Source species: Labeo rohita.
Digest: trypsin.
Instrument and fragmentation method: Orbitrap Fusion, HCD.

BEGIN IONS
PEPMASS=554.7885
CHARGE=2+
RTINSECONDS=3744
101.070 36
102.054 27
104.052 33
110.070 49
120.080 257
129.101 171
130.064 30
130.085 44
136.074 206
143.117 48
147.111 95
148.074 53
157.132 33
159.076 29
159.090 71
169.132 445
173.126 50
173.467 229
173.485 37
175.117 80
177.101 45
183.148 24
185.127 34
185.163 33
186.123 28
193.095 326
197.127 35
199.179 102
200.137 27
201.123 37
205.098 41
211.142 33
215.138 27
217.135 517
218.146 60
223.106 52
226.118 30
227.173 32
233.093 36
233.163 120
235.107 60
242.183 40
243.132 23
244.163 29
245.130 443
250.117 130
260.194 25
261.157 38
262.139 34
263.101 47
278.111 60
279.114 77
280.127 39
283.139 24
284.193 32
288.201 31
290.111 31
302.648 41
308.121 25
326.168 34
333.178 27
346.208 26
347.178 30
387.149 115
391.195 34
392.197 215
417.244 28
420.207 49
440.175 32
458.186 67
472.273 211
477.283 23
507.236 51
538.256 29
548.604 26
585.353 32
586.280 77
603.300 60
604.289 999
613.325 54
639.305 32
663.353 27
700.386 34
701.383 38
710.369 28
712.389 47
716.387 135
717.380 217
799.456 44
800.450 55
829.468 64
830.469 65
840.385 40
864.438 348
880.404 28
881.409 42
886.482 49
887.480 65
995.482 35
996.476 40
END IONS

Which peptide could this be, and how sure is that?
LMFIPSSDAK, 0.99

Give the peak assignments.
147.111 y1; 218.146 y2; 333.178 y3; 420.207 y4; 507.236 y5; 604.289 y6; 302.648 y6^2; 717.380 y7; 864.438 y8; 995.482 y9; 245.130 b2; 392.197 b3; 129.101 y1-18; 130.085 y1-17; 200.137 y2-18; 201.123 y2-17; 586.280 y6-18; 217.135 a2; 183.148 internal IP-28; 211.142 internal IP; 233.163 internal FI-28; 261.157 internal FI; 279.114 internal MF; 387.149 internal PSSD; 458.186 internal PSSDA; 104.052 imm(M); 120.080 imm(F); 996.476 y9 isotope
Looks chimeric with: NYILADELR (2+, m/z 553.80): 175.117 y1; 278.111 b2; 288.201 y2; 391.195 b3; 417.244 y3; 716.387 y6; 829.468 y7